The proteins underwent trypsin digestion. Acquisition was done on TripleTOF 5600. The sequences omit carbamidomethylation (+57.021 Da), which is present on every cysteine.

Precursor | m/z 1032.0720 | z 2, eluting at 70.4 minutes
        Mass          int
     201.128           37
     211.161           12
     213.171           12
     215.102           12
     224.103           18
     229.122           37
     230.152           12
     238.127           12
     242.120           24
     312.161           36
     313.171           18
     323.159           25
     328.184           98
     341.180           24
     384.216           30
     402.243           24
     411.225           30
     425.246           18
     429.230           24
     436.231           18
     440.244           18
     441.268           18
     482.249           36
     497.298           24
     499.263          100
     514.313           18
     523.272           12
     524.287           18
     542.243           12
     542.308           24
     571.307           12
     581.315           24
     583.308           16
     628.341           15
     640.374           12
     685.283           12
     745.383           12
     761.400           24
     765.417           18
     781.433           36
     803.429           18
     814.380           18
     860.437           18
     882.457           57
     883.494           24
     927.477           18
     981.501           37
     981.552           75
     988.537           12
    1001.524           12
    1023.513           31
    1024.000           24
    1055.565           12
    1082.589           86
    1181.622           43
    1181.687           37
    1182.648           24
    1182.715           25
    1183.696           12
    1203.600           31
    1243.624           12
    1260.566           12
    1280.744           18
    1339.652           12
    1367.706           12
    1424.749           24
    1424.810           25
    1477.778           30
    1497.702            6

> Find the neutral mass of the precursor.
2062.129 Da, calculated as (m/z − 1.00728) × 2.

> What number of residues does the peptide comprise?
It has 20 residues.

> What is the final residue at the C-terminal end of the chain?
Arginine (R)

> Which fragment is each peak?
  581.315 y5
  781.433 y7
  882.457 y8
  1181.622 y11
  1280.744 y12
  1424.749 y14
  761.400 y15++
  328.184 b3
  441.268 b4
  542.308 b5
  981.552 b10
  1082.589 b11
  1181.687 b12
  803.429 y16-NH3++
  765.417 b8-H2O
  341.180 PGSV internal
  440.244 PGSVV internal

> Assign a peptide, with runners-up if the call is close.
VIDITPGSVVTVTTVSGVYR [almost certain]